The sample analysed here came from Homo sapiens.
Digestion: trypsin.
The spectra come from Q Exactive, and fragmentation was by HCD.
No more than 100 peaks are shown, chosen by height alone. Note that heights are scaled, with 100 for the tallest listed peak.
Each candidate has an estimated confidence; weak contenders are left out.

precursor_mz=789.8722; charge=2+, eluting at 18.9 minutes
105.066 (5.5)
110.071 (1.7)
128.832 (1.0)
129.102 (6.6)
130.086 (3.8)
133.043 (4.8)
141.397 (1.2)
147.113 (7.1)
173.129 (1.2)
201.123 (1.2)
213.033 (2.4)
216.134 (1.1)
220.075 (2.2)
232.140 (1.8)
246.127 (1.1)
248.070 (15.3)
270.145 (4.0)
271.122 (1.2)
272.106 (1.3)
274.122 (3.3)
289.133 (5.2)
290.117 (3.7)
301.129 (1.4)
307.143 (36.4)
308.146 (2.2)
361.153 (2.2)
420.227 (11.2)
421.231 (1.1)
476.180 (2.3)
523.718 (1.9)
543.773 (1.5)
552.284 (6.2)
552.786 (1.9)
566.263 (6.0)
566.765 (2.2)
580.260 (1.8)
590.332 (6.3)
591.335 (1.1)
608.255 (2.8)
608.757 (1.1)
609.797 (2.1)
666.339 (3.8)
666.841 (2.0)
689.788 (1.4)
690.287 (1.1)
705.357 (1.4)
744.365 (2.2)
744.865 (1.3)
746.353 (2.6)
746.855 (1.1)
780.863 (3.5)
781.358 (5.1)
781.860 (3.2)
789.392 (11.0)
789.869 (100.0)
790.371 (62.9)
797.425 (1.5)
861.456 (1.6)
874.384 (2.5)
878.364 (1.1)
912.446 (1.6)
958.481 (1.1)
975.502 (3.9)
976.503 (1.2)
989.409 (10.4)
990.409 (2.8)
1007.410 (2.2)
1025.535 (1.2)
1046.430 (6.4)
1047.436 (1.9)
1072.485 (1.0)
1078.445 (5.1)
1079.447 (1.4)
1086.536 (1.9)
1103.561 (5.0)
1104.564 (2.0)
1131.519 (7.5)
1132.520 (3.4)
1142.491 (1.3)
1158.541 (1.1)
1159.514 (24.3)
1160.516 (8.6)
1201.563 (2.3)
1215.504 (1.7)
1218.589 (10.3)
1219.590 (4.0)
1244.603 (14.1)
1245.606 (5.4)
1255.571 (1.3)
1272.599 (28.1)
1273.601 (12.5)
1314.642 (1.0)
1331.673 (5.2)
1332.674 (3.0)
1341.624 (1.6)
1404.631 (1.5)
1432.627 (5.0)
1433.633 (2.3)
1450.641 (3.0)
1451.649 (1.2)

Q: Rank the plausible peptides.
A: SC(cam)IDQNRDGIIC(cam)K 99%

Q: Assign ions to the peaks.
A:
147.113 → y1
307.143 → y2
420.227 → y3
590.332 → y5
705.357 → y6
861.456 → y7
975.502 → y8
1103.561 → y9
552.284 → y9++
1218.589 → y10
609.797 → y10++
1331.673 → y11
666.339 → y11++
746.353 → y12++
248.070 → b2
361.153 → b3
476.180 → b4
874.384 → b7
989.409 → b8
1046.430 → b9
523.718 → b9++
1159.514 → b10
580.260 → b10++
1272.599 → b11
1432.627 → b12
129.102 → y1-H2O
130.086 → y1-NH3
289.133 → y2-H2O
290.117 → y2-NH3
958.481 → y8-NH3
1086.536 → y9-NH3
543.773 → y9-NH3++
1201.563 → y10-NH3
1314.642 → y11-NH3
1142.491 → b10-NH3
1255.571 → b11-NH3
220.075 → a2
1131.519 → a10
1244.603 → a11
1404.631 → a12
780.863 → p-H2O++
781.358 → p-NH3++
789.869 → p++
246.127 → int C(cam)I-CO
274.122 → int C(cam)I
133.043 → imm(C(cam))
308.146 → y2 M+1
421.231 → y3 M+1
552.786 → y9++ M+1
591.335 → y5 M+1
666.841 → y11++ M+1
746.855 → y12++ M+1
781.860 → p-NH3++ M+1
790.371 → p++ M+1
976.503 → y8 M+1
990.409 → b8 M+1
1047.436 → b9 M+1
1104.564 → y9 M+1
1132.520 → a10 M+1
1160.516 → b10 M+1
1219.590 → y10 M+1
1245.606 → a11 M+1
1273.601 → b11 M+1
1332.674 → y11 M+1
1433.633 → b12 M+1

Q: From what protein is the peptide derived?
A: Myosin regulatory light chain 2, atrial isoform (MYL7, Q01449), residues 42 to 54.

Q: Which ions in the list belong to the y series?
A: y1, y2, y3, y5, y6, y7, y8, y9, y10, y11 and y12.

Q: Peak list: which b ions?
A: b2, b3, b4, b7, b8, b9, b10, b11 and b12.

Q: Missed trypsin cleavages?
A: It contains 1, located after R7.